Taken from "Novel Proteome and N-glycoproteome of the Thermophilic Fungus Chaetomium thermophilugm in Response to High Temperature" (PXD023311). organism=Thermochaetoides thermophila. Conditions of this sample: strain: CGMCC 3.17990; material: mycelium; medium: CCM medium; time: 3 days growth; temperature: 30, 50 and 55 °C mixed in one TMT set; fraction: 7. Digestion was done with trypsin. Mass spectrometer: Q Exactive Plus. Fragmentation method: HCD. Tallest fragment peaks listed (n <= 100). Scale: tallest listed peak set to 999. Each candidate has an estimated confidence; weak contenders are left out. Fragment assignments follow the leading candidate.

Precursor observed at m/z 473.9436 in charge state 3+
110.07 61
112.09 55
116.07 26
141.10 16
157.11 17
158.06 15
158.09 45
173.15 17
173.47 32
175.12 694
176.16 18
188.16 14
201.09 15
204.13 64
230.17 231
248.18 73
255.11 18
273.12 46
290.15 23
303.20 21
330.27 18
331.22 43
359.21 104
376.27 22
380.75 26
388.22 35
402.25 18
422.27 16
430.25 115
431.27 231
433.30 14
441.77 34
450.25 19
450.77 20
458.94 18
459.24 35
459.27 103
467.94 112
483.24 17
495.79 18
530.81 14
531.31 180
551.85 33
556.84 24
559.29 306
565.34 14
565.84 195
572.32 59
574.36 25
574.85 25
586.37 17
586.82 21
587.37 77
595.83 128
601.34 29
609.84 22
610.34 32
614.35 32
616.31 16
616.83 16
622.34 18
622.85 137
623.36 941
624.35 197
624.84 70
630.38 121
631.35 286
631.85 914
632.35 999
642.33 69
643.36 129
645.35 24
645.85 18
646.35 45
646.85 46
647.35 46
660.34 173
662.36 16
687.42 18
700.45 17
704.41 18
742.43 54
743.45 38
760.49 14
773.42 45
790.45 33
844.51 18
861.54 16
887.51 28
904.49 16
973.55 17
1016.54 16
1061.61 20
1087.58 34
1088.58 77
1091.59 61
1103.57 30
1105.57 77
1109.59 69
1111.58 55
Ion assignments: {"175.12": "y1 +R", "290.15": "y2 +D", "760.49": "y4 +LK(tmt)", "380.75": "y4^2", "861.54": "y5 +T", "431.27": "y5^2", "495.79": "y6^2 +E", "1061.61": "y7 +A", "531.31": "y7^2", "359.21": "b1 +(tmt)-E", "430.25": "b2 +A", "559.29": "b3 +E", "660.34": "b4 +T", "773.42": "b5 +L", "565.84": "b6^2 +K(tmt)", "623.36": "b7^2 +D", "157.11": "y1-18", "158.09": "y1-17", "273.12": "y2-17", "630.38": "y3-17", "844.51": "y5-17", "422.27": "y5-18^2", "973.55": "y6-17", "642.33": "b4-18", "556.84": "b6-18^2", "614.35": "b7-18^2", "331.22": "a1", "402.25": "a2", "467.94": "precursor-18^3", "201.09": "internal AE", "586.37": "internal LK(tmt)D", "687.42": "internal TLK(tmt)D", "112.09": "imm R-17", "230.17": "intact tag"}
Candidate sequences:
* (tmt)-EAETLK(tmt)DR | near certain
Elemental formula: C55[13C]8H108N14[15N]2O20
Mass error: -3.2 ppm
Matched intensity: 46%
Bond coverage: 7 of 7
Protein: G protein beta subunit-like protein (CTHT_0026600, G0S6L1)
Neutral mass: 1418.809 Da
Residues whose order the peaks leave open: none